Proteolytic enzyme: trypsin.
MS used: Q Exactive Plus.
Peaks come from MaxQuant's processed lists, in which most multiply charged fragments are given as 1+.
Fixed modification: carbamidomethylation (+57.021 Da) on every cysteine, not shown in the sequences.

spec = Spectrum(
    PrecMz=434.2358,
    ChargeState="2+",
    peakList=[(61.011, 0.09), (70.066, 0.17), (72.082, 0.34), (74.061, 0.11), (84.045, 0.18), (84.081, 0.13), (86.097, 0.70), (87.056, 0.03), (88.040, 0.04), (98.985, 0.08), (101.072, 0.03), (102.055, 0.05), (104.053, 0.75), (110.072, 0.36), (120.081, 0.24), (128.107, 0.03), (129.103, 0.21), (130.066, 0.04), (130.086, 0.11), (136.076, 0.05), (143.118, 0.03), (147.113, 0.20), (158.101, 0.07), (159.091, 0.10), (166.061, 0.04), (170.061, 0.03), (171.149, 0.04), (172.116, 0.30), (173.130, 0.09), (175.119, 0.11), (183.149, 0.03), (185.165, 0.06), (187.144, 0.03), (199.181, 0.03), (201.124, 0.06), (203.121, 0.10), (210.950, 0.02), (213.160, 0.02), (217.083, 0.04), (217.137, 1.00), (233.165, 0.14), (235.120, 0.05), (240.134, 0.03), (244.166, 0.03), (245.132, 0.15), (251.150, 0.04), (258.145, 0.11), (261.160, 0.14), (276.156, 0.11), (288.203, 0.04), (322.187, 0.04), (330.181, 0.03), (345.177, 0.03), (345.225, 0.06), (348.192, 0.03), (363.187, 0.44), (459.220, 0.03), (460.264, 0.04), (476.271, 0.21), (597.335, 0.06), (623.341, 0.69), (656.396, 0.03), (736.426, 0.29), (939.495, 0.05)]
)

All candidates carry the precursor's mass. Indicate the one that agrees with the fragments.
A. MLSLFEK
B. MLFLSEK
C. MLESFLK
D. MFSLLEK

Best fit: B
A count of matched b and y ions gives 5 for A, 7 for B, 4 for C and 3 for D.

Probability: 99%
Ion assignments:
147.11 → y1
276.16 → y2
363.19 → y3
476.27 → y4
623.34 → y5
736.43 → y6
245.13 → b2
129.10 → y1-H2O
130.09 → y1-NH3
258.15 → y2-H2O
345.18 → y3-H2O
217.14 → a2
173.13 → int(LS-CO)
201.12 → int(LS)
217.08 → int(SE)
233.17 → int(LF-CO)
261.16 → int(LF)
330.18 → int(FLS-H2O)
348.19 → int(FLS)
84.05 → Imm-E-H2O
84.08 → Imm-K-NH3
86.10 → Imm-L/I
102.06 → Imm-E
104.05 → Imm-M
120.08 → Imm-F